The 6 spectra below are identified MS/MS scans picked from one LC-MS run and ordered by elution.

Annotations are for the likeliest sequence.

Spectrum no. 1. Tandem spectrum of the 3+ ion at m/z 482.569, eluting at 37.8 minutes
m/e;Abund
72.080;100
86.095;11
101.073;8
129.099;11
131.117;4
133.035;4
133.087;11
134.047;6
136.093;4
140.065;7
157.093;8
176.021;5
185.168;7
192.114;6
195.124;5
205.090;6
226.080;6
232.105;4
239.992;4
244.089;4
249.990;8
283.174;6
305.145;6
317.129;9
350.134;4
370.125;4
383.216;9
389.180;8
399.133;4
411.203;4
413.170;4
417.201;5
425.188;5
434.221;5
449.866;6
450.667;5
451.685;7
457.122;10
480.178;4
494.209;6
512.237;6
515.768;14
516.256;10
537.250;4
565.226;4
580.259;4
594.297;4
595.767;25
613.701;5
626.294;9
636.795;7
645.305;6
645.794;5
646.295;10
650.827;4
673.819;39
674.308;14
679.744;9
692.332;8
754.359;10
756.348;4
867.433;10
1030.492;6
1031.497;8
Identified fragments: y3+ +AHR 383.216; y3++ 192.114; y5+ +NE 626.294; y6+ +Q 754.359; y7+ +L 867.433; y7++ 434.221; y8+ +Y 1030.492; y9++ +C[+57.0215] 595.767; y10++ +V 645.305; y11++ +G 673.819; b2+ +VG 157.093; b6+ 692.332; y5-NH3++ 305.145; y10-NH3++ 636.795; a2+ 129.099; int. NE-H2O 226.080; int. NE 244.089; imm. V 72.080; imm. L/I 86.095; y8+ 13C 1031.497
Possible peptides:
  VGVC[+57.0215]YLQNEAHR | confident

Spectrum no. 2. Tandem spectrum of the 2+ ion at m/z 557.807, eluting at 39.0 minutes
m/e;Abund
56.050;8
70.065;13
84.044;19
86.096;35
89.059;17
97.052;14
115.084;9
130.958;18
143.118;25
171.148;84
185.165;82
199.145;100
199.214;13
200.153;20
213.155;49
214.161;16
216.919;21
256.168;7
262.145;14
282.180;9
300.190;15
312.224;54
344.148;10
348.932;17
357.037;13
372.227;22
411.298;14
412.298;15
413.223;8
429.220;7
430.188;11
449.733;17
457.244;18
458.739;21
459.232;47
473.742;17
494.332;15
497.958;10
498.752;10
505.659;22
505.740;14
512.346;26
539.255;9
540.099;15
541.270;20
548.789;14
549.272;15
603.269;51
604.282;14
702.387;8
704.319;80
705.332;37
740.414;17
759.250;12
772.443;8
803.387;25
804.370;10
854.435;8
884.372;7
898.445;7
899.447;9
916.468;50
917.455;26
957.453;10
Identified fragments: y5+ 603.269; y6+ +T 704.319; y7+ +V 803.387; y8+ +I 916.468; y8++ 458.739; b2+ +VV 199.145; b3+ +I 312.224; b4+ +V 411.298; b5+ +T 512.346; y6-NH3++ 344.148; y8-NH3+ 899.447; y8-H2O++ 449.733; b5-H2O+ 494.332; a2+ 171.148; imm. P 70.065; imm. E-H2O 84.044; imm. L/I 86.096
Possible peptides:
  VVIVTPDESR | fairly confident

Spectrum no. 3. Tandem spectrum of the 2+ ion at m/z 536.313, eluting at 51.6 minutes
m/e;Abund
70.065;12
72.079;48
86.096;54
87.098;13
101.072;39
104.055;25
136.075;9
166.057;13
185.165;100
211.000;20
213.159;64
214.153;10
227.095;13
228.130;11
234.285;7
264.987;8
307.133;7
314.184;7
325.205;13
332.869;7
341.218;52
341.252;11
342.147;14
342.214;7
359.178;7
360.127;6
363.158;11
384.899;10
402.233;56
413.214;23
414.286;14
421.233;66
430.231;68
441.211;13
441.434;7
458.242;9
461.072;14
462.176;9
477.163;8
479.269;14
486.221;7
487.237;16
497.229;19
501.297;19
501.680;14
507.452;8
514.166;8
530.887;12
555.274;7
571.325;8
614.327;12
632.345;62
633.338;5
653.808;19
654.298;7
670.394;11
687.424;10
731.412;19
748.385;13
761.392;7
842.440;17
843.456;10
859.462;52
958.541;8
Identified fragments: y4+ 402.233; y5+ +V 501.297; y6+ +M 632.345; y7+ +V 731.412; y8+ +Q 859.462; y8++ 430.231; y9+ +V 958.541; b2+ +LV 213.159; b3+ +Q 341.218; b5+ +VM 571.325; b6+ +V 670.394; y6-H2O+ 614.327; y8-NH3+ 842.440; y8-H2O++ 421.233; a2+ 185.165; int. VQVM 458.242; imm. P 70.065; imm. V 72.079; imm. L/I 86.096; imm. Q 101.072; imm. M 104.055; imm. L/I 13C 87.098
Possible peptides:
  LVQVMVPTGK | confident

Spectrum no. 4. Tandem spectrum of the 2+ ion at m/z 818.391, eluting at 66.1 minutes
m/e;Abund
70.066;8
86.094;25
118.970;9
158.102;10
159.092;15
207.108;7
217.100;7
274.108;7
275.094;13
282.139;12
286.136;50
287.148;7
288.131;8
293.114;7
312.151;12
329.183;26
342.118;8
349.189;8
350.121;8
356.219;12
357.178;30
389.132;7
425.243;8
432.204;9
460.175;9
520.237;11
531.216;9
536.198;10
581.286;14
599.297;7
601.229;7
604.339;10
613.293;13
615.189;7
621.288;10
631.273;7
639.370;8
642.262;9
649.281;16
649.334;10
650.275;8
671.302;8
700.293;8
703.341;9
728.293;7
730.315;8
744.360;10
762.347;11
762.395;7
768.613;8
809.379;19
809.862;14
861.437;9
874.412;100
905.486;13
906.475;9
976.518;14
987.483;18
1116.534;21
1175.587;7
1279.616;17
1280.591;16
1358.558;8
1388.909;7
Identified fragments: y8+ 874.412; y9+ +I 987.483; y10+ +E 1116.534; y11+ +Y 1279.616; b3+ +GDL 286.136; b4+ +A 357.178; b5+ +Y 520.237; b6+ +E 649.281; b6-H2O+ 631.273; b7-H2O+ 744.360; b13-H2O+ 1358.558; a4+ 329.183; a6+ 621.288; parent-H2O++ 809.379; parent-NH3++ 809.862; int. YE 293.114; int. DASD 389.132; imm. P 70.066; imm. L/I 86.094
Possible peptides:
  GDLAYEIPEDASDLK | fairly confident

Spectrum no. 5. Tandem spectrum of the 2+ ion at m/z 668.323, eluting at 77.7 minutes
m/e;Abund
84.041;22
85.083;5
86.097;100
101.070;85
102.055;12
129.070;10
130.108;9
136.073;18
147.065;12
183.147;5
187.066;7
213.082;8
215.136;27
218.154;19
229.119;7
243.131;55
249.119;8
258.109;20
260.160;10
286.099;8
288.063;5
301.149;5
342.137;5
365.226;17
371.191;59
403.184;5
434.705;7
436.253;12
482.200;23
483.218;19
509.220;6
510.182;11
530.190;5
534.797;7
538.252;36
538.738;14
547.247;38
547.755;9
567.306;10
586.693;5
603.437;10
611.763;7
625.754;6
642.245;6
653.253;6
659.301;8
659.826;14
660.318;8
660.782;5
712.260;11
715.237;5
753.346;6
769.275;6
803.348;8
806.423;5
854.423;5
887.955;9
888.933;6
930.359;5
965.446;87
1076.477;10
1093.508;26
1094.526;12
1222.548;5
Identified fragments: y2+ +AK 218.154; y4+ +AF 436.253; y5+ +M 567.306; y7++ +DW 434.705; y8+ +P 965.446; y9+ +Q 1093.508; y10+ +E 1222.548; b2+ +IE 243.131; b3+ +Q 371.191; y9-NH3+ 1076.477; y9-H2O++ 538.252; y9-NH3++ 538.738; a2+ 215.136; int. EQ 258.109; imm. L/I 86.097; imm. Q 101.070; imm. E 102.055
Possible peptides:
  IEQPDWMAFAK | confident

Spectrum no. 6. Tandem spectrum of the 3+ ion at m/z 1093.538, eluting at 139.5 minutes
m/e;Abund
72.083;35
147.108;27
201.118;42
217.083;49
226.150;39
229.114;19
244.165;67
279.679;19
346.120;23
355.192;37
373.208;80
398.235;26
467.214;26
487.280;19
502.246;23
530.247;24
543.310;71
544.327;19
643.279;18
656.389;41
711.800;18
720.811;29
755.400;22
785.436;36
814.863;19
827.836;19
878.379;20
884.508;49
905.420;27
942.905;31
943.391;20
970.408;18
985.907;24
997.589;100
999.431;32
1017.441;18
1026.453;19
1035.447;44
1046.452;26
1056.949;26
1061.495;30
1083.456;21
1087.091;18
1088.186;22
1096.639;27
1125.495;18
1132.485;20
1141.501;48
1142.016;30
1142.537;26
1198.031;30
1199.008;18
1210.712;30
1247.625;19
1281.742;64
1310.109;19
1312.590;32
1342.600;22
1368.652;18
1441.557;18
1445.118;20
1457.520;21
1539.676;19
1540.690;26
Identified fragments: y2+ +PK 244.165; y3+ +E 373.208; y5+ +GI 543.310; y6+ +L 656.389; y7+ +E 785.436; y8+ +V 884.508; y9+ +L 997.589; y11+ +NV 1210.712; y12+ +A 1281.742; b10+ 1125.495; b13++ +GEE 720.811; b14+ +V 1539.676; b16++ +SE 878.379; b17++ +E 942.905; b18++ +L 999.431; b21++ +ANV 1141.501; b25++ 1368.652; y3-H2O+ 355.192; y23-NH3++ 1247.625; b13-H2O++ 711.800; b20-NH3++ 1083.456; imm. V 72.083; b14+ 13C 1540.690
Possible peptides:
  VTEDSHVLDEGEEVSEELANVLVELGIEPK | fairly confident

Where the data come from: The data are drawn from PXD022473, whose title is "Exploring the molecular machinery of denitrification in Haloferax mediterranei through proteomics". The sample was sourced from Haloferax mediterranei ATCC 33500. The digest was prepared with trypsin. For these spectra the fragmentation method was CID.